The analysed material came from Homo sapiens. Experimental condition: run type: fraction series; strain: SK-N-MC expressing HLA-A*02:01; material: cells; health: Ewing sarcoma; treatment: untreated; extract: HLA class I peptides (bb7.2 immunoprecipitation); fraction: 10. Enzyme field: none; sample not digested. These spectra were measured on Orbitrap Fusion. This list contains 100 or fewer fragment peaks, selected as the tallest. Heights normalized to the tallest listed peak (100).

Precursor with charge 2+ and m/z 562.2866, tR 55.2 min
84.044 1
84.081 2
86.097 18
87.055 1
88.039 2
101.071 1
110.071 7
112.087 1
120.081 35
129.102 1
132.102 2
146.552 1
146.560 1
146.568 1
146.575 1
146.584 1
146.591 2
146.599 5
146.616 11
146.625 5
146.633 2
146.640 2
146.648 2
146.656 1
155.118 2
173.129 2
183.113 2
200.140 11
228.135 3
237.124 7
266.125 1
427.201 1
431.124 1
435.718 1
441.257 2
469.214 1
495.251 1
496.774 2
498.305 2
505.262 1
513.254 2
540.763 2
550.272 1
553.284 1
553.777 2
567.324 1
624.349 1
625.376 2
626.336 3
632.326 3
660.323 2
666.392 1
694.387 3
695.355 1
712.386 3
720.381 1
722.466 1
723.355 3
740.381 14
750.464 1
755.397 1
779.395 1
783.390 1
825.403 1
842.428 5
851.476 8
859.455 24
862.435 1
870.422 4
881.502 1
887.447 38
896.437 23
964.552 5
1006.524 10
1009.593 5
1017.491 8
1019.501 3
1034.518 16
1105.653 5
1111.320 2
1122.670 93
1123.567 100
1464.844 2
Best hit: NLGRQGNFFA
Confidence in the match: 99%
Modified residues: none
Matched intensity: 60%
Bond coverage: 7 of 9
Source protein: Rac GTPase-activating protein 1 (RACGAP1, Q9H0H5)
Observed mass: 1122.559 Da
Peak labels:
imm Q-17	84.044
imm L/I	86.097
a1	87.055
imm Q	101.071
imm R-17	112.087
imm F	120.081
a2	200.140
b2	228.135
y2	237.124
b8-17^2	435.718
b4	441.257
y9^2	505.262
p-18^2	553.284
p-17^2	553.777
b6	626.336
a7	712.386
b7-17	723.355
b7	740.381
a8	859.455
b8-17	870.422
b8	887.447
y8	896.437
a9	1006.524
b9-17	1017.491
b9	1034.518
p	1123.567
Probably mixed in: ASIGQVHQGLL, 2+, precursor 561.82. Ions: y1 132.102, y5 567.324, y6 666.392, y8 851.476, y9 964.552